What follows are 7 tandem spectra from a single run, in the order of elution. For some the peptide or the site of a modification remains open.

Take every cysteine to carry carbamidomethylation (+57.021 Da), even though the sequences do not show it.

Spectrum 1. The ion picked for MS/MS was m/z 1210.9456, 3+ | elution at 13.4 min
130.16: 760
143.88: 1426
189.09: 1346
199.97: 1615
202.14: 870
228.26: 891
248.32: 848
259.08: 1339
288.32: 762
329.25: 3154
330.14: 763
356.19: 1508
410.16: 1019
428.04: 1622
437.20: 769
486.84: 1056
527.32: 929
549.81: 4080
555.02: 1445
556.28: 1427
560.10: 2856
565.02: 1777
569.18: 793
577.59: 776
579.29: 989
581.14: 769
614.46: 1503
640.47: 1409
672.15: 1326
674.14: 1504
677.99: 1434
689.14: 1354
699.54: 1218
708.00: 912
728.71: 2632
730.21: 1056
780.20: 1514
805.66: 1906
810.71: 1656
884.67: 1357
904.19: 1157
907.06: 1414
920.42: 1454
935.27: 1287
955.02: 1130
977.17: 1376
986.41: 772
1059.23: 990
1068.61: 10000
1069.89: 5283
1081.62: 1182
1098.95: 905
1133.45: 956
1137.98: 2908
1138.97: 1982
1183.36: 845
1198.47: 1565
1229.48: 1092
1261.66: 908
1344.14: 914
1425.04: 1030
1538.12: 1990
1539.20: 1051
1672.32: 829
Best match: TVQVQVQAQQQQQPQQQQATQQQSQQAPQRR at M+1 [outside chance, 35%] or none of these [favoured, 65%]
Peak annotations:
m/z 549.81: y9^2+
m/z 677.99: y11^2+
m/z 1068.61: y18^2+
m/z 329.25: b3
m/z 986.41: y25-18^3+
m/z 410.16: b4-18
m/z 428.04: b4 or b8^2+
m/z 556.28: y4 or b5
m/z 1538.12: y26^2+ or b27^2+

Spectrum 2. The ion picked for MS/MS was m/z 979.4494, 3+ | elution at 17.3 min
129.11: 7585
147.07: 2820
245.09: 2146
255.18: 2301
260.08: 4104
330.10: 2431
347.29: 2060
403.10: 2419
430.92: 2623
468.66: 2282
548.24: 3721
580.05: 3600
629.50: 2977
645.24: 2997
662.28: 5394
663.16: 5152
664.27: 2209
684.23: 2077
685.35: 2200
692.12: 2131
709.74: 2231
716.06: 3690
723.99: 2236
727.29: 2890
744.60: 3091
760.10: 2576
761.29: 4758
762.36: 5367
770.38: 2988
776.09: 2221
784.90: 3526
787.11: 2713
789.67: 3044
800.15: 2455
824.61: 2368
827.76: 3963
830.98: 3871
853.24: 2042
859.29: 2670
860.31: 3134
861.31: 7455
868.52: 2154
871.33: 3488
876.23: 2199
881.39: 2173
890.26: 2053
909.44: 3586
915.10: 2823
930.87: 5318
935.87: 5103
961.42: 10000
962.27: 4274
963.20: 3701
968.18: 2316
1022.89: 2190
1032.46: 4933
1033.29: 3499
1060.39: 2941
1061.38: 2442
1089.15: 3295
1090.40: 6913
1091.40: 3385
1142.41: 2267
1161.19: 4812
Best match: KMPPCATSADEAGSGGGSGGAGATVVN[Deamidated]NSSLK [outside chance, 35%] or none of these [favoured, 65%]
Peak annotations:
m/z 147.07: y1
m/z 260.08: y2
m/z 347.29: y3
m/z 548.24: y5
m/z 762.36: y7
m/z 861.31: y8
m/z 1090.40: y11
m/z 1032.46: y24^2+
m/z 685.35: b6
m/z 860.31: b19^2+
m/z 330.10: y3-17
m/z 645.24: y6-18
m/z 1091.40: y11 iso1

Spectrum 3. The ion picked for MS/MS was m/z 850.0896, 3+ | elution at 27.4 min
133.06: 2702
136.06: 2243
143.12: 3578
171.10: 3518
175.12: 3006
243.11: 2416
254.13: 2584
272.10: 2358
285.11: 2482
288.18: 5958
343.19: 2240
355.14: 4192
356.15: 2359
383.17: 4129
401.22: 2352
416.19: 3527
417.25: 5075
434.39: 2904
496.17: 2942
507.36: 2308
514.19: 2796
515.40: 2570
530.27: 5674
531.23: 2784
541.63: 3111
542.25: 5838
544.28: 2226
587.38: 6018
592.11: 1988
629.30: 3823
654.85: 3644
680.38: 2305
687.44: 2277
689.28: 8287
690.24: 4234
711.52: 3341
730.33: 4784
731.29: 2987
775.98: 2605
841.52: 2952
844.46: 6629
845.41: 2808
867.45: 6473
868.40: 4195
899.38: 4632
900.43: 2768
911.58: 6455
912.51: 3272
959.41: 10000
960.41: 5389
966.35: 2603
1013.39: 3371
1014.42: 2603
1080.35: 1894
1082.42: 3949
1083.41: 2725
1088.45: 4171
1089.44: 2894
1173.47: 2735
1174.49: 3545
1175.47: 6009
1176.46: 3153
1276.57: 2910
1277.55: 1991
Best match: AVYAHFPINCVTSEN[Deamidated]NTVIEIR [uncertain, 60%] or AVYAHFPINCVTSENN[Deamidated]TVIEIR [outside chance, 35%]
The site of the modification is ambiguous.
Peak annotations (top candidate):
m/z 175.12: y1
m/z 288.18: y2
m/z 417.25: y3
m/z 530.27: y4
m/z 629.30: y5
m/z 730.33: y6
m/z 844.46: y7
m/z 959.41: y8
m/z 1088.45: y9
m/z 1175.47: y10
m/z 1276.57: y11
m/z 171.10: b2
m/z 542.25: b5
m/z 272.10: b5^2+
m/z 689.28: b6
m/z 899.38: b8
m/z 1013.39: b9
m/z 507.36: b9^2+
m/z 1173.47: b10
m/z 587.38: b10^2+
m/z 687.44: b12^2+
m/z 143.12: a2
m/z 514.19: a5
m/z 136.06: imm(Y)
m/z 690.24: b6 iso1
m/z 845.41: y7 iso1
m/z 900.43: b8 iso1
m/z 1014.42: b9 iso1
m/z 1089.44: y9 iso1
m/z 1176.46: y10 iso1
m/z 1277.55: y11 iso1

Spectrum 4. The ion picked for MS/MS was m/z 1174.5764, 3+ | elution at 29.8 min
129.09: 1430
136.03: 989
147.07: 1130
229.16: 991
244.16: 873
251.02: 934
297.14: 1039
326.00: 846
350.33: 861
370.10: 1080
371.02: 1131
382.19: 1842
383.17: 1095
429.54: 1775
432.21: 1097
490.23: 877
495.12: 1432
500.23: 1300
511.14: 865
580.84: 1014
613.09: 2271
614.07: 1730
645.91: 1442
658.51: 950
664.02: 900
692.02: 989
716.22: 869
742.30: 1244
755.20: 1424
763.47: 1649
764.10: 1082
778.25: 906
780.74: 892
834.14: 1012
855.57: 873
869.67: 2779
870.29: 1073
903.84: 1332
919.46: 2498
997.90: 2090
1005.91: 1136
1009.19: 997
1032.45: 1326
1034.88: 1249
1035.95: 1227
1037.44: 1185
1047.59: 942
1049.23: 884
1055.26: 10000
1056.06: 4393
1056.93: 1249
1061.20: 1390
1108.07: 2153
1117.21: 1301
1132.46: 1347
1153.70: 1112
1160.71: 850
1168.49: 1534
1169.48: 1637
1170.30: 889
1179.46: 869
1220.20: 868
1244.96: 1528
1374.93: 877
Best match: KKATVEDFPLCVHLVSDEYEQLSSEALEAGR at M+1 [favoured, 80%] or none of these [outside chance, 20%]
Peak annotations:
m/z 432.21: y4
m/z 1032.45: y10
m/z 1160.71: y11
m/z 580.84: y11^2+
m/z 129.09: b2^2+
m/z 763.47: b13^2+
m/z 869.67: b15^2+
m/z 1034.88: b18^2+
m/z 229.16: a2
m/z 919.46: y9 or b8
m/z 1168.49: parent-18^3+
m/z 136.03: imm(Y)

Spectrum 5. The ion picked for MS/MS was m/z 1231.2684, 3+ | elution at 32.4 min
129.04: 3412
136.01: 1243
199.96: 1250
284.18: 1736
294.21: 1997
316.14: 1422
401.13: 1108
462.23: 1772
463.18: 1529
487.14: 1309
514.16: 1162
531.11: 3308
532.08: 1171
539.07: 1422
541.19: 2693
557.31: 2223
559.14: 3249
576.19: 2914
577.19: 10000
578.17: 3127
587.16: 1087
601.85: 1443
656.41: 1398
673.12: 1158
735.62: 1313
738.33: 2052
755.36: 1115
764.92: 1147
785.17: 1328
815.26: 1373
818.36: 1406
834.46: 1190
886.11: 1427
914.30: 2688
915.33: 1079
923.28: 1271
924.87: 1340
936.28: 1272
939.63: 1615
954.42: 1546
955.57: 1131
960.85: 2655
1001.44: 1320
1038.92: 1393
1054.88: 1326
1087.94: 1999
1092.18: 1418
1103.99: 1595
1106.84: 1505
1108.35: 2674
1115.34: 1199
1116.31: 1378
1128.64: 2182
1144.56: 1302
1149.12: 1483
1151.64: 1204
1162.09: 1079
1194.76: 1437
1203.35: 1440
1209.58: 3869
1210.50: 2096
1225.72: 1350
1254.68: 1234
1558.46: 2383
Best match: KIGYNPAAVAFVPISGWHGDNMLEPSTNM[Oxidation]PWFK at M+1 [uncertain, 40%] or KIGYNPAAVAFVPISGWHGDNM[Oxidation]LEPSTNMPWFK at M+1 [outside chance, 35%] or none of these [outside chance, 25%]
The site of the modification is ambiguous.
Peak annotations (top candidate):
m/z 294.21: y2
m/z 577.19: y4
m/z 960.85: y16^2+
m/z 1558.46: y28^2+
m/z 462.23: b4
m/z 576.19: b5
m/z 673.12: b6
m/z 815.26: b8
m/z 914.30: b9
m/z 764.92: b15^2+
m/z 129.04: y1-18
m/z 559.14: y4-18 or b5-17
m/z 136.01: imm(Y)
m/z 578.17: y4 iso1
m/z 915.33: b9 iso1

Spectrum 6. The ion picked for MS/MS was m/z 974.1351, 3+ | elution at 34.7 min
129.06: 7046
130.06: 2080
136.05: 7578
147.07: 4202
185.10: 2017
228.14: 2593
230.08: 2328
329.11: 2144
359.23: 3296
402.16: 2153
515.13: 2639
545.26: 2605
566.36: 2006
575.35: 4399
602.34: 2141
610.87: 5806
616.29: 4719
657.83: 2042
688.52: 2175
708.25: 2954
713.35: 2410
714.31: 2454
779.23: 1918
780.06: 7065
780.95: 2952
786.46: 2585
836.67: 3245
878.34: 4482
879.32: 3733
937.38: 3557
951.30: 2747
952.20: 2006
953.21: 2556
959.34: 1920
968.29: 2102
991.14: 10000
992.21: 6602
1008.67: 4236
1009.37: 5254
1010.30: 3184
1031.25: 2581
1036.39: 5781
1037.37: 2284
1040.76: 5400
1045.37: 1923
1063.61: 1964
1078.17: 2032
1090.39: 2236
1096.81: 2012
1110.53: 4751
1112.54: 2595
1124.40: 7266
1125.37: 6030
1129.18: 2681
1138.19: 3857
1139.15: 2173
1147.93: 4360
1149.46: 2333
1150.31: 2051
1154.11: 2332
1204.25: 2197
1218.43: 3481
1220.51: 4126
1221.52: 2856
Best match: NDVDGLDHAVLAVGYGSIN[Deamidated]GEDYWLVK [probable, 95%]
Peak annotations:
m/z 147.07: y1
m/z 359.23: y3
m/z 545.26: y4
m/z 708.25: y5
m/z 1009.37: y8
m/z 1124.40: y9
m/z 1096.81: y20^2+
m/z 1154.11: y21^2+
m/z 230.08: b2
m/z 329.11: b3
m/z 937.38: b9
m/z 1036.39: b10
m/z 1149.46: b11
m/z 575.35: b11^2+
m/z 1220.51: b12
m/z 610.87: b12^2+
m/z 129.06: y1-18
m/z 228.14: y2-18
m/z 968.29: parent-18^3+
m/z 136.05: imm(Y)
m/z 1010.30: y8 iso1
m/z 1037.37: b10 iso1
m/z 1125.37: y9 iso1
m/z 1150.31: b11 iso1
m/z 1221.52: b12 iso1

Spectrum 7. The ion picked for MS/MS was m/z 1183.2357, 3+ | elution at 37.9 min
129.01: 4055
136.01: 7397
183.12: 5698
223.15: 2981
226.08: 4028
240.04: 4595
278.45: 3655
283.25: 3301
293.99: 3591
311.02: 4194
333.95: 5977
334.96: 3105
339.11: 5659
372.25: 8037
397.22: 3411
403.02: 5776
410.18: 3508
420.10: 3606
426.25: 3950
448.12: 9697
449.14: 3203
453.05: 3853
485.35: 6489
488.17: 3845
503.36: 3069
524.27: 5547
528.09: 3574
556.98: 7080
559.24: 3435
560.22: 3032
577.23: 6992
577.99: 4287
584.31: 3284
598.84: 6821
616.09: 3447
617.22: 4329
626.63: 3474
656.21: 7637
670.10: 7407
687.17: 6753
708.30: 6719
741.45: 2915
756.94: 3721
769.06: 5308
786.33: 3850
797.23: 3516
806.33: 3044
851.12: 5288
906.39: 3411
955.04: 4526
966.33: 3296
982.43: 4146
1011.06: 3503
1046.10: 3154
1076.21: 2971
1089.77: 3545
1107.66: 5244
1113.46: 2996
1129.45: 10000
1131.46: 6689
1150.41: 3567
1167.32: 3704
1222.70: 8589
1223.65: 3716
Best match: IGYNPAAVAFVPISGWHGDNMLEPSTNMPWFK at M+1 [uncertain, 60%] or IGYNPAAVAFVPISGWHGDN[Deamidated]MLEPSTNMPWFK [outside chance, 15%] or IGYNPAAVAFVPISGWHGDNMLEPSTN[Deamidated]MPWFK [outside chance, 5%] or none of these [outside chance, 20%]
Peak annotations (top candidate):
m/z 293.99: y2
m/z 577.23: y4
m/z 708.30: y5
m/z 1107.66: y9
m/z 1222.70: y21^2+
m/z 333.95: b3
m/z 448.12: b4
m/z 616.09: b6
m/z 687.17: b7
m/z 786.33: b8
m/z 129.01: y1-18
m/z 559.24: y4-18
m/z 136.01: imm(Y)
m/z 449.14: b4 iso1

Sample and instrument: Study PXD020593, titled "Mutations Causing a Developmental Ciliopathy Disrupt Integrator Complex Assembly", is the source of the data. Species in the dataset: Drosophila melanogaster and Homo sapiens. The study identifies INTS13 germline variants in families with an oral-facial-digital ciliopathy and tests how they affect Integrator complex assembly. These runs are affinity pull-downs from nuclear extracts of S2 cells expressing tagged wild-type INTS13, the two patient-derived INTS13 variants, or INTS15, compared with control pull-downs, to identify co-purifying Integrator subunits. Recorded for this sample: strain: S2. Protease: trypsin. Spectrometer: Orbitrap Fusion. Fragments were measured at unit resolution, so match them within 0.5 m/z.